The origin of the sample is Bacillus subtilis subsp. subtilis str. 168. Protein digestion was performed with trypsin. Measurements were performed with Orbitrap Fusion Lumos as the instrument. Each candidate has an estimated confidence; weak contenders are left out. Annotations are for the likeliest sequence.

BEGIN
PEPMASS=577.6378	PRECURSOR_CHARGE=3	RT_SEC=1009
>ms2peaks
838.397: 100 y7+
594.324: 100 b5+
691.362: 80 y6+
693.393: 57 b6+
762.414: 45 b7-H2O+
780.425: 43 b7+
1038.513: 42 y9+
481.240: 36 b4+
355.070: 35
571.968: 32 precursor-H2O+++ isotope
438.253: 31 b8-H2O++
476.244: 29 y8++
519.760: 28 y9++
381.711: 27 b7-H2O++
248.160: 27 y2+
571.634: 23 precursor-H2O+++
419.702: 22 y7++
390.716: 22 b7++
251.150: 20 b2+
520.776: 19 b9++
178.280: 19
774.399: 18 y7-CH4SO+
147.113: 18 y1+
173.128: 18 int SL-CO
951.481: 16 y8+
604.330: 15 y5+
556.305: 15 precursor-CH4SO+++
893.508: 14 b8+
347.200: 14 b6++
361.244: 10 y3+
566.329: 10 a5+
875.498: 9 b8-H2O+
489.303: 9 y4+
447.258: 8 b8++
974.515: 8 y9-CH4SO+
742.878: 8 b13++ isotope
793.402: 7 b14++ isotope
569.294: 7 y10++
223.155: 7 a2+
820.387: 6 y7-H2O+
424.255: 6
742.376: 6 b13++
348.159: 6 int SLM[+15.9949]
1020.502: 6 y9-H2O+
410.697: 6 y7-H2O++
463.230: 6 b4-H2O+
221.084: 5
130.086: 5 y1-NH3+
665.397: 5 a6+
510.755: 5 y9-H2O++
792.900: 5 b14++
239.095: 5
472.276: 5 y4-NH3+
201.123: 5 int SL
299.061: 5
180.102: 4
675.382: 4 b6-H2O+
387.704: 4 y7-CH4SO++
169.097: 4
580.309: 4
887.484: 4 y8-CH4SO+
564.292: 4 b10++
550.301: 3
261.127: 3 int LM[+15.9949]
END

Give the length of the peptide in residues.
15 residues long.

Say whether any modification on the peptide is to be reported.
Yes, oxidation on M9.

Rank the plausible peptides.
HLTEIVSLM[+15.9949]SDQLTK (0.99)

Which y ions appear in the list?
y1, y2, y3, y4, y5, y6, y7, y8, y9 and y10.

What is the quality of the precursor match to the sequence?
m/z (calc) = 577.6380; error = -0.3 ppm.